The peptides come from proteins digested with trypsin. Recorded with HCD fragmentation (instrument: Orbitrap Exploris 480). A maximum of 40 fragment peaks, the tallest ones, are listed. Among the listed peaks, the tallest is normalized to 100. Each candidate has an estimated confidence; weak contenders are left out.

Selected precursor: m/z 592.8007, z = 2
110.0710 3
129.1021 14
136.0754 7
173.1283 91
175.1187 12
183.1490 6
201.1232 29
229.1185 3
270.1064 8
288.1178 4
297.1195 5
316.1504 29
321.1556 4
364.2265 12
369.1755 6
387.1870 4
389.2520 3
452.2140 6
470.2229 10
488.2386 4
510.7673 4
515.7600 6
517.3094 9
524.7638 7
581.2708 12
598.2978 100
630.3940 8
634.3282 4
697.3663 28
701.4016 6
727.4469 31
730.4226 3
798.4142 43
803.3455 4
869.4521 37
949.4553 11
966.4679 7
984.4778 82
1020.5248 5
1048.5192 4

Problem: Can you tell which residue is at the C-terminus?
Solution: Arginine [R].

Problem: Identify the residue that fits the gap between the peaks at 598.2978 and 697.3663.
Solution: The step is 99.0685; valine (V) has residue mass 99.0684 and matches it.

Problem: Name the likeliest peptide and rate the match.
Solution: SLDATVPYYR (prob. 99%)

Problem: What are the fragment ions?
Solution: {"imm(Y)": 136.0754, "a2": 173.1283, "y1": 175.1187, "b2": 201.1232, "internal LD": 229.1185, "internal DAT-H2O": 270.1064, "internal DAT": 288.1178, "b3": 316.1504, "y2-NH3": 321.1556, "b4-H2O": 369.1755, "b4": 387.1870, "b5-H2O": 470.2229, "b5": 488.2386, "y4-NH3": 581.2708, "y4": 598.2978, "y5": 697.3663, "y6": 798.4142, "y7": 869.4521, "y8-H2O": 966.4679, "y8": 984.4778}

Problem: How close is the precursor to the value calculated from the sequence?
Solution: Calculated m/z 592.8009 implies an error of -0.4 ppm.